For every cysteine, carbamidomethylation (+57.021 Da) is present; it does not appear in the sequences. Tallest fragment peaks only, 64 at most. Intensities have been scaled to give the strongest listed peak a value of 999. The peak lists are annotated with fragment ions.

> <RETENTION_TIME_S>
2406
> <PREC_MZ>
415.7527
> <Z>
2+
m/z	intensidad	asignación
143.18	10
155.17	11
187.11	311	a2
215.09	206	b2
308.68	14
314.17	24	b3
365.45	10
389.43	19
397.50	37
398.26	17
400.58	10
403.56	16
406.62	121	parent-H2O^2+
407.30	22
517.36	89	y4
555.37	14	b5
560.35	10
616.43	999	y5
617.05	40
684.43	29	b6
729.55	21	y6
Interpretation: TLVQIEK
Conf.: very strong, 99%
Modified residues: none; Molecular formula: C37H67N9O12; Calculated mass: 829.4909 Da; Bond coverage: 5 of 6; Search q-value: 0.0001; Protein's organism: Staphylococcus aureus; Observed mass: 829.491 Da; Residues whose order the peaks leave open: Q4-I5

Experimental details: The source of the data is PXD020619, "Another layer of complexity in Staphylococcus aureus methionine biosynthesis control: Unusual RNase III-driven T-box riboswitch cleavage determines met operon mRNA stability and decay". Sample: Staphylococcus aureus subsp. aureus str. Newman. The peptides result from digestion with trypsin. Method used for fragmentation: CID. Expect fragment mass errors of up to 0.5 m/z.